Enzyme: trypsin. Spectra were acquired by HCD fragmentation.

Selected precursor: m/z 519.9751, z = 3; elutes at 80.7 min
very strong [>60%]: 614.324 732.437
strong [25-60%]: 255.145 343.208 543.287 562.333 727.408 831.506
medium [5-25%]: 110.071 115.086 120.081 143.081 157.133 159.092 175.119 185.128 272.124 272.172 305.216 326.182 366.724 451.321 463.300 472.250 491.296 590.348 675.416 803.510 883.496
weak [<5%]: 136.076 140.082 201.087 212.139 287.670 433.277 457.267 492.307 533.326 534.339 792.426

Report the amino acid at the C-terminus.
Residue: arginine (R).

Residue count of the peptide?
12 amino acid residues.

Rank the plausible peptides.
* (+304.21)-WALGVIAAEAPR: 99%

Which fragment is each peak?
732.44 b4+, 614.32 y6+, 562.33 b2+, 543.29 y5+, 831.51 b5+, 255.15 y2-NH3+, 727.41 y7+, 343.21 y3+, 491.30 b1+, 675.42 b3+, 472.25 y4+, 175.12 y1+, 803.51 a5+, 272.17 y2+, 883.50 y9+, 272.12 AAE internal, 157.13 AL-CO internal, 305.22 whole tag, 463.30 a1+, 326.18 y3-NH3+, 115.09 AA-CO internal, 185.13 AL internal, 159.09 imm(W), 143.08 AA internal, 201.09 AE internal, 534.34 a2+

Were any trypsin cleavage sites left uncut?
Missed cleavages: none.

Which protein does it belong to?
Tripartite motif-containing protein 72 (TRIM72, Q6ZMU5), residues 357 to 368.

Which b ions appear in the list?
b1, b2, b3, b4 and b5.

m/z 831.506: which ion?
m/z 831.506 represents b5+, namely the first 5 residues (WALGV), charge 1+.